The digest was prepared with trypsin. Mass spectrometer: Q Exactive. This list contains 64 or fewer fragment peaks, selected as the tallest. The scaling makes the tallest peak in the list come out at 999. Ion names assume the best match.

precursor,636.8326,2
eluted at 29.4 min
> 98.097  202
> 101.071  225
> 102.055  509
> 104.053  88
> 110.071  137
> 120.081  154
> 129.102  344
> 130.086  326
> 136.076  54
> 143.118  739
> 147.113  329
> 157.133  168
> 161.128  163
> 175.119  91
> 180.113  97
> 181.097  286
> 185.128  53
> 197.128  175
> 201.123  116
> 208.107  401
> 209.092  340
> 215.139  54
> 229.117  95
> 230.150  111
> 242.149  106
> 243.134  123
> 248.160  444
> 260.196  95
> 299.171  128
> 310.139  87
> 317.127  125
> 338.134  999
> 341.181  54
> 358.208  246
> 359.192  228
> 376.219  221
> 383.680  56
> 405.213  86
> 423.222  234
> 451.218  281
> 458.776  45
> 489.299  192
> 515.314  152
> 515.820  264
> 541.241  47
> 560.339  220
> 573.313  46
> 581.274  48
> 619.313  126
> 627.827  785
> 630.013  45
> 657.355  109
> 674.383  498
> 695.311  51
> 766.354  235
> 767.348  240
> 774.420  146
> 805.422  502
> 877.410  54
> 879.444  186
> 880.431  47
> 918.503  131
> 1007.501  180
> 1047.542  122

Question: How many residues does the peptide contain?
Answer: The peptide has 11 residues.

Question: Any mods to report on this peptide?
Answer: None to report.

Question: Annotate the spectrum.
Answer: 338.134 (b3-NH3), 627.827 (p-H2O++), 102.055 (imm E), 805.422 (y7), 674.383 (y6), 248.160 (y2), 208.107 (b2-H2O), 129.102 (y1-H2O), 209.092 (b2-NH3), 147.113 (y1), 130.086 (y1-NH3), 451.218 (b4-NH3), 358.208 (y3-H2O), 767.348 (b7-NH3), 766.354 (b7-H2O), 359.192 (y3-NH3), 101.071 (a1), 376.219 (y3), 560.339 (y5), 489.299 (y4), 879.444 (b8-H2O), 1007.501 (b9-H2O), 157.133 (int(AL-CO)), 918.503 (y8), 299.171 (int(NAL)), 317.127 (int(MNA)), 243.134 (int(EL)), 1047.542 (y9), 230.150 (y2-H2O), 657.355 (y6-NH3), 242.149 (int(LQ)), 104.053 (imm M), 215.139 (int(EL-CO)), 185.128 (int(AL)), 695.311 (b6-H2O), 581.274 (b5-H2O), 880.431 (b8-NH3)

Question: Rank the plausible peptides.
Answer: QPELMNALQTK
Certainty: 99%

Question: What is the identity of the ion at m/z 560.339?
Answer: The ion y5 accounts for m/z 560.339: the last 5 residues (ALQTK), charge 1+.

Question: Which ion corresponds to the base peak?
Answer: m/z 338.134, ion b3-NH3, the first 3 residues (QPE), charge 1+ after loss of ammonia.

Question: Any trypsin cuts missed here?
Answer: No missed cleavages.